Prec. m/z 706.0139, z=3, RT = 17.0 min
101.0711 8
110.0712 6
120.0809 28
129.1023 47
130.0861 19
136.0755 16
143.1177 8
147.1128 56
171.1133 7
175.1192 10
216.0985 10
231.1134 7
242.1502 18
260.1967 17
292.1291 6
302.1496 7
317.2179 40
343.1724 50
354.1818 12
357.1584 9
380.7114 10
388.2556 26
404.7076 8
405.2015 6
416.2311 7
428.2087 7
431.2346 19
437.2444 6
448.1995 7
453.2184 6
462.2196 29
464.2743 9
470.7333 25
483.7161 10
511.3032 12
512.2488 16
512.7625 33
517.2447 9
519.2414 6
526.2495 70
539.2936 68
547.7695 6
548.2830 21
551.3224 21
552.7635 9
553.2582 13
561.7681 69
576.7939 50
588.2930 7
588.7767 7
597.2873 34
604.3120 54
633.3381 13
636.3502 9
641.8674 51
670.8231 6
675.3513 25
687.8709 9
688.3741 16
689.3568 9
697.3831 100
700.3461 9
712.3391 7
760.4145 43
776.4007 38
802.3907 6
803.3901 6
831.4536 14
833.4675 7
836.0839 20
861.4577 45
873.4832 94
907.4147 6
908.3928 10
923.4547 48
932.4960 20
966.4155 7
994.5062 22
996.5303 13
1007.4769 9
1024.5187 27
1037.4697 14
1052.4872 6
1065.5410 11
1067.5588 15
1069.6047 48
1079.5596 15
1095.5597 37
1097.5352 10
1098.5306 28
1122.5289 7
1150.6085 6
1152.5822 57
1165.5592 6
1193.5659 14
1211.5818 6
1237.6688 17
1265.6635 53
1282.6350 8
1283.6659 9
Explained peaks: 147.11 = y1 +K, 604.31 = y5, 675.35 = y6 +A, 776.40 = y7 +T, 994.51 = y9 +AF, 1065.54 = y10 +A, 464.27 = b4, 354.18 = b6^2 +NE, 404.71 = b7^2 +T, 462.22 = b8^2 +D, 526.25 = b9^2 +Q, 1122.53 = b10 +A, 561.77 = b10^2, 1193.57 = b11 +A, 597.29 = b11^2, 670.82 = b12^2 +F, 129.10 = y1-H2O, 130.09 = y1-NH3, 453.22 = b8-H2O^2, 517.24 = b9-H2O^2, 552.76 = b10-H2O^2, 553.26 = b10-NH3^2, 588.78 = b11-NH3^2, 712.34 = b13-H2O^2, 357.16 = internal PMQ, 101.07 = immonium Q, 110.07 = immonium H, 120.08 = immonium F
Peptide call: RLGHNETDQAAFTAPMQTK, probability 99%
Molecular formula: C89H142N28O30S
Matched intensity: 30%
Cleavages seen: 11 of 18
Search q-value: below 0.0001
Protein: oxoglutarate dehydrogenase (succinyl-transferring) (Amuc_1693, B2UM67)
Neutral mass: 2115.020 Da
Order taken from the database: R1-H4, N5-E6, P15-T18
Probable second peptide in the scan: EGRPVPPQYAGLK, charge 2, m/z 706.39; its peaks: 260.20 = y2, 317.22 = y3, 343.17 = b3, 388.26 = y4, 539.29 = b5, 551.32 = y5, 636.35 = b6, 861.46 = b8, 873.48 = y8, 1024.52 = b9, 1069.60 = y10, 1095.56 = b10, 1152.58 = b11, 1265.66 = b12

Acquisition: The sample comes from Akkermansia muciniphila ATCC BAA-835. Sample details: strain: MucT (ATCC BAA-835); material: cells; medium: basal medium; treatment: vehicle control; time: 12 h. Proteolysis was carried out with trypsin. The spectra come from Orbitrap Exploris 480, and fragmentation was by HCD.